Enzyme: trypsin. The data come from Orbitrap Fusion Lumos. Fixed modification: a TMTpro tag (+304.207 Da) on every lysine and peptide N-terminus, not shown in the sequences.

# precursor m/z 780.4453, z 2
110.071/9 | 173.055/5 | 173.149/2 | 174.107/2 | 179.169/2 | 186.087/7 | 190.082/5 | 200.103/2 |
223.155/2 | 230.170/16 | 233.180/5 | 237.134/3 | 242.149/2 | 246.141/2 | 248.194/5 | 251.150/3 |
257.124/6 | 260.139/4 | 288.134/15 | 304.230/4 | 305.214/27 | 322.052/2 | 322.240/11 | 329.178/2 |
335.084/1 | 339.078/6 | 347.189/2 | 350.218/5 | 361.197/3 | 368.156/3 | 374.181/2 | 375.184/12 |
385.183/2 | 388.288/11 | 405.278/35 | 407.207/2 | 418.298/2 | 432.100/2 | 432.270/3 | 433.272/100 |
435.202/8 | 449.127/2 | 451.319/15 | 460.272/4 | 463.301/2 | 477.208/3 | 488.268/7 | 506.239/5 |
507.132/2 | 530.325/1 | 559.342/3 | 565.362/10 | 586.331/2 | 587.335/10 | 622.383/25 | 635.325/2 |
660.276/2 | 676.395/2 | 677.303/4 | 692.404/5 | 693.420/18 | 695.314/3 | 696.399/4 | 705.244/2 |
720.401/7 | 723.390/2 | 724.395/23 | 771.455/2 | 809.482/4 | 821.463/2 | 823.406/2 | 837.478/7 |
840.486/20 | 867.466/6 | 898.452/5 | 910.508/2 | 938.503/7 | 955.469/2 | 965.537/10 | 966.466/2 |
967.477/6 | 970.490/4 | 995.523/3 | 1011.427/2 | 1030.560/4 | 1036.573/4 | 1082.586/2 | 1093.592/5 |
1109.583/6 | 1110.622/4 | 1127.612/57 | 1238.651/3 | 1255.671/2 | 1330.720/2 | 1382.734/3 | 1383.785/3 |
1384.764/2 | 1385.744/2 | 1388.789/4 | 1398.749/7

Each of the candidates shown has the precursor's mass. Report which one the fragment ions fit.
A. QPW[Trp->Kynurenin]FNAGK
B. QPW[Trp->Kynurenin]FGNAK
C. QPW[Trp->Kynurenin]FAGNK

C - QPW[Trp->Kynurenin]FAGNK. Tally of matched b and y ions: 10 for A, 10 for B and 13 for C.

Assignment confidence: strong
Marked peaks: y1 = 451.319; y2 = 565.362; y3 = 622.383; y4 = 693.420; y5 = 840.486; y6 = 1030.560; y7 = 1127.612; b1 = 433.272; b2 = 530.325; b3 = 720.401; b4 = 867.466; b5 = 938.503; b6 = 995.523; y4-NH3 = 676.395; a1 = 405.278; a3 = 692.404; a5 = 910.508; int. PW[Trp->Kynurenin]-CO = 260.139; int. PW[Trp->Kynurenin] = 288.134; int. PW[Trp->Kynurenin]F = 435.202; int. PW[Trp->Kynurenin]FA = 506.239; int. PW[Trp->Kynurenin]FAGN = 677.303; tag ion = 305.214